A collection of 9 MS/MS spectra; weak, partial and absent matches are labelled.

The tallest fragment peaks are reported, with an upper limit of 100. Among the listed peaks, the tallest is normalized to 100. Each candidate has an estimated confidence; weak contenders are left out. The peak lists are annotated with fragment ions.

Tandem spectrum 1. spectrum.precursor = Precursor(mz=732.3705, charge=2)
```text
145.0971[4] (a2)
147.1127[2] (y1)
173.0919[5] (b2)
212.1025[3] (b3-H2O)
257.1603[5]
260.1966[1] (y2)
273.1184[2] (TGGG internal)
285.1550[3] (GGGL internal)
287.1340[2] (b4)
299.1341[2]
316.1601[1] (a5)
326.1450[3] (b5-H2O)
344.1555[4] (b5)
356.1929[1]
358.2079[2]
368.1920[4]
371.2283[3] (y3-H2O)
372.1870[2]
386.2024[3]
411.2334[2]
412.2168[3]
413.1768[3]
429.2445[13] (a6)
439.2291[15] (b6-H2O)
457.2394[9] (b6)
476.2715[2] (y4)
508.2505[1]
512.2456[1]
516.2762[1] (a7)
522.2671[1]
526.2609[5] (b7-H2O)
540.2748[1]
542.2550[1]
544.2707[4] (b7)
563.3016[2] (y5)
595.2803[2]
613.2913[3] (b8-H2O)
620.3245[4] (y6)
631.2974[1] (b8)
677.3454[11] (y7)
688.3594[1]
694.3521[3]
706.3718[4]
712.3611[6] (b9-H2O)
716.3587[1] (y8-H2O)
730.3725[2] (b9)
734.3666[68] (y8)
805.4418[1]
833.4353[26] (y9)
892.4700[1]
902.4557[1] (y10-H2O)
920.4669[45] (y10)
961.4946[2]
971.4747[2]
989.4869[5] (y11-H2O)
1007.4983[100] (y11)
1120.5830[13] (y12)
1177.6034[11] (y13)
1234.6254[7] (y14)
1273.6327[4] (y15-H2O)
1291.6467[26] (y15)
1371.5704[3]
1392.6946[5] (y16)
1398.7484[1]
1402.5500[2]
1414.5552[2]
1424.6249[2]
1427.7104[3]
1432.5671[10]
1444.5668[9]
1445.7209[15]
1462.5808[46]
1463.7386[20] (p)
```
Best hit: ATGGGLSSVGGGSST[Formyl]IK
Estimated confidence: 0.60
Next best: ATGGGLSSVGGGSS[Formyl]TIK (prob. 0.25)
Same sequence; the site is what is uncertain.
Protein's organism: Homo sapiens

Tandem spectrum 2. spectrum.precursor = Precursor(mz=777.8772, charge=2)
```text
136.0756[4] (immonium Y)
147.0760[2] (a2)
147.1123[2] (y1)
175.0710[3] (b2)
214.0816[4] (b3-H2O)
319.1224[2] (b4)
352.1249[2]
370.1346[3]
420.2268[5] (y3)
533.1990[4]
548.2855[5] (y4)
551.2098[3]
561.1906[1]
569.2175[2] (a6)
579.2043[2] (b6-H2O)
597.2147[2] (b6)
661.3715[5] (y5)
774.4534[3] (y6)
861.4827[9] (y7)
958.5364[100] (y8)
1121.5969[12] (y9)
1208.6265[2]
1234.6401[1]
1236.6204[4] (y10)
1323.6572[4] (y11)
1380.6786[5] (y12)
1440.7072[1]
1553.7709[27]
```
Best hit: SSGSS[Formyl]YPSLLQC[Carbamidomethyl]LK
Estimated confidence: 0.85
Next best: SSGS[Formyl]SYPSLLQC[Carbamidomethyl]LK (prob. 0.05)
Same sequence; the site is what is uncertain.
Explained intensity: 80% | Protein's organism: Sus scrofa | Stretches of unproven order: C12-L13

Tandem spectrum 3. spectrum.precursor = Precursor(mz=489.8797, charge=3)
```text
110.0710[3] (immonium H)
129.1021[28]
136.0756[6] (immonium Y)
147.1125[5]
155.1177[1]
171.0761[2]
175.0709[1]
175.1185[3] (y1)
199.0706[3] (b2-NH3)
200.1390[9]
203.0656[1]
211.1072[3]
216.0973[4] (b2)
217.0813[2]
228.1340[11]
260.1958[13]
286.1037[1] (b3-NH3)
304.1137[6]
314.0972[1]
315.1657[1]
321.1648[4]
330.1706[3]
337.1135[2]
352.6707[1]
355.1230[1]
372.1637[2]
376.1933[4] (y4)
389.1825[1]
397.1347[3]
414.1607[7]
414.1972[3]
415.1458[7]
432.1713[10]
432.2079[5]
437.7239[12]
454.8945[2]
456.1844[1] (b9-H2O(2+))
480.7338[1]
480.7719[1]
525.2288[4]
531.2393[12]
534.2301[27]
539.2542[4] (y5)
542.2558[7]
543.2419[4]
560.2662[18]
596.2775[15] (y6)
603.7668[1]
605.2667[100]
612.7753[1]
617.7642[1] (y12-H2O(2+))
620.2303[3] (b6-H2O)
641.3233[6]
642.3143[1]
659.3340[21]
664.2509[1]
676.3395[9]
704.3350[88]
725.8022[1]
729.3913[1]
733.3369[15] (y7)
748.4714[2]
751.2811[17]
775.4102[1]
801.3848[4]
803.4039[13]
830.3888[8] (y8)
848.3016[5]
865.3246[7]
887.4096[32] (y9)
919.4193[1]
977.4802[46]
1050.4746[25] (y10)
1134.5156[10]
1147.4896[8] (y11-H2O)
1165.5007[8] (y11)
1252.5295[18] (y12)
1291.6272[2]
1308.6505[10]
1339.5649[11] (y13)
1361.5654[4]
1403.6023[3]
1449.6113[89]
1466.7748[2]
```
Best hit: QSSS[Formyl]YGPHGYGSGR
Estimated confidence: 0.80
Next best: QSS[Formyl]SYGPHGYGSGR (prob. 0.10)
Same sequence; the site is what is uncertain.
Protein's organism: Homo sapiens

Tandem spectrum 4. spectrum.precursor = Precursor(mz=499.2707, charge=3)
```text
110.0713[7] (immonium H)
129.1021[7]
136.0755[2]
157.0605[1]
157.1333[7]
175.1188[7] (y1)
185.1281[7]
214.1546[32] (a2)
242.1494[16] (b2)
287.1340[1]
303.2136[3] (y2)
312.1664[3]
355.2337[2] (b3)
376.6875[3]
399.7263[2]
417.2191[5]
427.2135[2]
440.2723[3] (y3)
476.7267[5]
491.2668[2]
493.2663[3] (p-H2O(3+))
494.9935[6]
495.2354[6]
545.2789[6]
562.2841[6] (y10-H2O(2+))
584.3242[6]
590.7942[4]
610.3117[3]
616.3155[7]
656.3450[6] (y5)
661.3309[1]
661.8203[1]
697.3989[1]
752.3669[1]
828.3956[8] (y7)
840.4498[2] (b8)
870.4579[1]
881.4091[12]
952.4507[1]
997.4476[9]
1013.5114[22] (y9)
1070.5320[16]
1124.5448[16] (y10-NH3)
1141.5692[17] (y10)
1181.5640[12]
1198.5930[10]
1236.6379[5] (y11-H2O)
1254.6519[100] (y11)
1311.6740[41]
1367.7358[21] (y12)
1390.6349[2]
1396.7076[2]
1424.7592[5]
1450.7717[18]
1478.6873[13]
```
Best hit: [Carbamidomethyl]-ALLQGKGDSEHKR
Estimated confidence: 0.65
Next best: anything else (prob. 0.35)

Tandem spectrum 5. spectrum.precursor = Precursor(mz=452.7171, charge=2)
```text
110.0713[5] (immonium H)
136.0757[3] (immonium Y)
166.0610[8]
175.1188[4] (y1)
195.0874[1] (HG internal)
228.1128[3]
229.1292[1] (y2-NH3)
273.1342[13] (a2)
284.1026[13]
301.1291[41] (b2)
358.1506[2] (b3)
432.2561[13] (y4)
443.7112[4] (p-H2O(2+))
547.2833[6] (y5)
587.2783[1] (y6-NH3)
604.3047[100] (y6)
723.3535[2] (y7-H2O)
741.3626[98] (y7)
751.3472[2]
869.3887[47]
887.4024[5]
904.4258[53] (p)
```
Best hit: YHGDSVAR
Estimated confidence: 0.99
Explained intensity: 82% | Protein's organism: Mus musculus | Peptide ends: one end was not made by the enzyme | Stretches of unproven order: S5-A7

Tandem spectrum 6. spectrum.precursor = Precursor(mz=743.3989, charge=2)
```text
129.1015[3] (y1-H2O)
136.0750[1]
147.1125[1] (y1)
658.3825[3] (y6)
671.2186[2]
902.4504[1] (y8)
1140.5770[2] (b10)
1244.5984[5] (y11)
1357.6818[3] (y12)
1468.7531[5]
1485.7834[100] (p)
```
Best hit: KLNDLEDALQQAK
Estimated confidence: 0.90
Explained intensity: 94% | Protein's organism: Homo sapiens | Peptide ends: one end was not made by the enzyme | Stretches of unproven order: N3-L5, E6-D7, A8-Q10, Q11-A12

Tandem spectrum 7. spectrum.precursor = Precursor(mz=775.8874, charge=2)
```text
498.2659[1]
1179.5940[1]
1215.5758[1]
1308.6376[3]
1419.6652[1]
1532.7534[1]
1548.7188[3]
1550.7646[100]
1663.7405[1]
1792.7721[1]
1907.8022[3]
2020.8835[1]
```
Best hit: no confident match

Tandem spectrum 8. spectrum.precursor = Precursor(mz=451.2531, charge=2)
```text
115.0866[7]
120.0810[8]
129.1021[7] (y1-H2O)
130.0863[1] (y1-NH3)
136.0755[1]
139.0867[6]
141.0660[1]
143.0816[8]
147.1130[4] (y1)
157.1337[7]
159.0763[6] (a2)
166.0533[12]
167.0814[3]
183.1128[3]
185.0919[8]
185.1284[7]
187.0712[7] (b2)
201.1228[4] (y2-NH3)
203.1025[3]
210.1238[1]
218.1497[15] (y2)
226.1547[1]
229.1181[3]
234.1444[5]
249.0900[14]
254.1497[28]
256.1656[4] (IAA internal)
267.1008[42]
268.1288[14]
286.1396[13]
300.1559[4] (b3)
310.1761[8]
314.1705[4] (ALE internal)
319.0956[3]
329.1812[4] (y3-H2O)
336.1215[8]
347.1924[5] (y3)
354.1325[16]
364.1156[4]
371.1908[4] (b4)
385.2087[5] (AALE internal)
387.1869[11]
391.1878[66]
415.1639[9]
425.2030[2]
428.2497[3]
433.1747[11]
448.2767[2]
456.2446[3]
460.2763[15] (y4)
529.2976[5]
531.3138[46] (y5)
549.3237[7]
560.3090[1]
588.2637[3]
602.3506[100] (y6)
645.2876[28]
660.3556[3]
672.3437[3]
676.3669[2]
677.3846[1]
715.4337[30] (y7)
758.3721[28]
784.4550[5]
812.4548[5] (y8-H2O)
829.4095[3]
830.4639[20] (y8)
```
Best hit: AS[Formyl]IAALEAK
Estimated confidence: 0.90
Explained intensity: 40% | Protein's organism: Mus musculus | Stretches of unproven order: none

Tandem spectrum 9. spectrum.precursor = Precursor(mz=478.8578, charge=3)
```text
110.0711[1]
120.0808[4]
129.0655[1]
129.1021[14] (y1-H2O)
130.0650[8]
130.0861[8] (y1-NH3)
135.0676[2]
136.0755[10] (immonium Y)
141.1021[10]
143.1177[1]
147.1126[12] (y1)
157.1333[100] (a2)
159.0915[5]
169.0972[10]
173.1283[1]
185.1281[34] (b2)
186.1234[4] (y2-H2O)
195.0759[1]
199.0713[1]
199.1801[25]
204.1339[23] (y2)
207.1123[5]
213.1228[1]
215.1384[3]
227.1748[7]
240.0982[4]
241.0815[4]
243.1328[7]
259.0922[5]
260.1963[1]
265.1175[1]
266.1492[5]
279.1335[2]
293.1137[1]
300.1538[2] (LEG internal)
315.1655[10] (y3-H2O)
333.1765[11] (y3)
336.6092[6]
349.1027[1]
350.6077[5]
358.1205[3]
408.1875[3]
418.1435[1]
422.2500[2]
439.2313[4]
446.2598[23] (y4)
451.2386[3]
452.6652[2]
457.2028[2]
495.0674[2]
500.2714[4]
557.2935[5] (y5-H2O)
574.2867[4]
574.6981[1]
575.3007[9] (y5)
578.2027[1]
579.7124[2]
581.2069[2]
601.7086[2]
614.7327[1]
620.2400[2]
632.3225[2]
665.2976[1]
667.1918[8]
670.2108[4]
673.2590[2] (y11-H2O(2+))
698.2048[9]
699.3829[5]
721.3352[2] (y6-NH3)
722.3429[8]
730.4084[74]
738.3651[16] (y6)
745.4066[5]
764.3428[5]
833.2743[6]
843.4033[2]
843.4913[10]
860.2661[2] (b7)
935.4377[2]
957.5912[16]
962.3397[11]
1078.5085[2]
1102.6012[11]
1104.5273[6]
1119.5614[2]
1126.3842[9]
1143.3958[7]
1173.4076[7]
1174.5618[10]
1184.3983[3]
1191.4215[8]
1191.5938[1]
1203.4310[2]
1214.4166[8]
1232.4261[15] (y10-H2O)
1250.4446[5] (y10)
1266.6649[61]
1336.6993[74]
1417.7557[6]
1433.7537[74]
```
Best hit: ALEESNYELEGK with an iron(III) ion in place of three protons (+52.911 Da) (unlocalised)
Estimated confidence: 0.90

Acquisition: The biological source of the sample is Mus musculus. Short-term expanded CD4+ T cells were lysed in n-dodecyl-β-maltoside buffer. Affinity purification was on Strep-Tactin beads with D-biotin elution, then tryptic digestion. Analysis was on an Orbitrap Fusion Lumos using DDA HCD for the spectral library and SWATH-MS for quantification. Digestion enzyme: trypsin. The instrument used was Orbitrap Fusion Lumos. Charge deconvolution was applied to those fragments whose charge was readable.